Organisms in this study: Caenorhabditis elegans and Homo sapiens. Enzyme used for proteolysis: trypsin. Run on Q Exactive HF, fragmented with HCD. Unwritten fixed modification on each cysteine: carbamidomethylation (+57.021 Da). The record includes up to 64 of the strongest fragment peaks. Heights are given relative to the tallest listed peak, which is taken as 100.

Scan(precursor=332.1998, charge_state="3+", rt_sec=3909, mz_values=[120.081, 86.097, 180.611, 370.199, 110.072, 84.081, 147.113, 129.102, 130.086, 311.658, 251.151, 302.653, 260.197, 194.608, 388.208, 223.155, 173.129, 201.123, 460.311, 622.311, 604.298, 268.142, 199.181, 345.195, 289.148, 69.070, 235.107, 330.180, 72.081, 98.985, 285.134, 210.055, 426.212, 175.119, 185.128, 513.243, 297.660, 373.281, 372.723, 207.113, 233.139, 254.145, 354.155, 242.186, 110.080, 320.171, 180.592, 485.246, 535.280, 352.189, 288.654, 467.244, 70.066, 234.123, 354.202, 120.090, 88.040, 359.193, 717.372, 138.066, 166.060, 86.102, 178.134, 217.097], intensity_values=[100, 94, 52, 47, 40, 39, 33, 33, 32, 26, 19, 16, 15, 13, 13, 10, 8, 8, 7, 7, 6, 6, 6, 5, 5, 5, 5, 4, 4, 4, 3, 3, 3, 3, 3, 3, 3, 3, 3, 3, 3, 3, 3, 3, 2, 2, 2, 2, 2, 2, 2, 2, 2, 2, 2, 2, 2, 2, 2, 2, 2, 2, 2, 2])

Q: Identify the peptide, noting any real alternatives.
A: HLHFSIIK (high)

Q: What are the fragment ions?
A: [(84.081, "imm(K-17)"), (86.097, "imm(L/I)"), (110.072, "imm(H)"), (120.081, "imm(F)"), (129.102, "y1-18"), (130.086, "y1-17"), (147.113, "y1"), (173.129, "SI-28 internal"), (194.608, "b3(2+)"), (201.123, "SI internal"), (207.113, "FS-28 internal"), (217.097, "FS-18 internal"), (223.155, "a2"), (233.139, "b2-18"), (235.107, "FS internal"), (242.186, "y2-18"), (251.151, "b2"), (260.197, "y2"), (268.142, "b4(2+)"), (285.134, "HF internal"), (302.653, "b5-18(2+)"), (311.658, "b5(2+)"), (359.193, "b6-18(2+)"), (370.199, "b3-18"), (372.723, "y6(2+)"), (373.281, "y3"), (388.208, "b3"), (460.311, "y4"), (535.280, "b4"), (604.298, "b5-18"), (622.311, "b5")]

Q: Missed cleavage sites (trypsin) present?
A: No missed cleavages.

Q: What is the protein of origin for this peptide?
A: Alpha-1,4 glucan phosphorylase (pygl-1, Q9N5U1, Caenorhabditis elegans), residues 69 to 76.

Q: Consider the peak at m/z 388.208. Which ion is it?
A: It is b3 at m/z 388.208: the first 3 residues (HLH), charge 1+.